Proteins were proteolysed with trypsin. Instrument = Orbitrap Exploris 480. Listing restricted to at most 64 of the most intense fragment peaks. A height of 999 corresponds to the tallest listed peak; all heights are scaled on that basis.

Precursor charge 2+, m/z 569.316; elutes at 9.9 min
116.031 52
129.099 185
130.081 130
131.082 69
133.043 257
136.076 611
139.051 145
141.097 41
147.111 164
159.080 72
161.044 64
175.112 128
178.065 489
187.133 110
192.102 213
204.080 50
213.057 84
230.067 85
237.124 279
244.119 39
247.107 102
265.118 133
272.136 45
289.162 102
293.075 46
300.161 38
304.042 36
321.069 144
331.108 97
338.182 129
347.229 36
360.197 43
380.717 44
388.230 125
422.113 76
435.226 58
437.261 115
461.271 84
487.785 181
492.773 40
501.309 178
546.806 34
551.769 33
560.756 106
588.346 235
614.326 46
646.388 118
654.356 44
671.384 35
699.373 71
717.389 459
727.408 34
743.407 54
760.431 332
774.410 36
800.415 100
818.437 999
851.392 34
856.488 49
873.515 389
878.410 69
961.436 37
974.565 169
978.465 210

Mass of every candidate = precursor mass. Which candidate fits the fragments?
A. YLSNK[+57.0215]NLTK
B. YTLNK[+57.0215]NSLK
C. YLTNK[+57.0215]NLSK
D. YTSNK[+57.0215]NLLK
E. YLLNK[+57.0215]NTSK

Selected: B, YTLNK[+57.0215]NSLK. For the b and y ions, the match counts are 3 for A, 11 for B, 8 for C, 6 for D and 3 for E.

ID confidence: probable, 90%
Peak assignments: 136.076 -> imm Y; 147.111 -> y1; 237.124 -> a2; 247.107 -> b2-H2O; 265.118 -> b2; 347.229 -> y3; 380.717 -> y6^2; 437.261 -> y7^2; 461.271 -> y4; 487.785 -> y8^2; 646.388 -> y5; 743.407 -> y6-NH3; 760.431 -> y6; 856.488 -> y7-NH3; 873.515 -> y7; 974.565 -> y8